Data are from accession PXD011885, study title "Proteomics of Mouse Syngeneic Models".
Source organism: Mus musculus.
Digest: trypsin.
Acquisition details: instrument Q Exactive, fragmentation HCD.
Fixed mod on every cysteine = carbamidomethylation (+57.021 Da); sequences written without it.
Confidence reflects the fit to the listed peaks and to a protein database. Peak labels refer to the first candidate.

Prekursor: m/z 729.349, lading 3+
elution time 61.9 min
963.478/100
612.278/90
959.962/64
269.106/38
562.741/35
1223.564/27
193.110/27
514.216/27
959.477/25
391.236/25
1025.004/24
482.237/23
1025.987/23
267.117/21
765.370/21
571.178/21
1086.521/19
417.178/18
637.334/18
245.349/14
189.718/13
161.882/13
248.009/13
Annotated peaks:
391.236,y3 +PFK
765.370,y7
963.478,y9 +PT
482.237,y9++
959.477,y18++
1025.004,y19++ +M
269.106,b2 +HM
514.216,b9++
562.741,b10++ +P
1223.564,b11 +V
612.278,b11++
Possible peptides:
* HMEGDRTEAPVPTDASTPFK (probable, 90%)
Elemental formula: C93H144N26O33S | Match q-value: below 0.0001 | Protein: Nesprin-2 (Syne2, Q6ZWQ0) | Taxon: Mus musculus | Precursor neutral mass: 2185.025 Da | Stretches of unproven order: E3-A9, P12-T13, D14-T17, P18-K20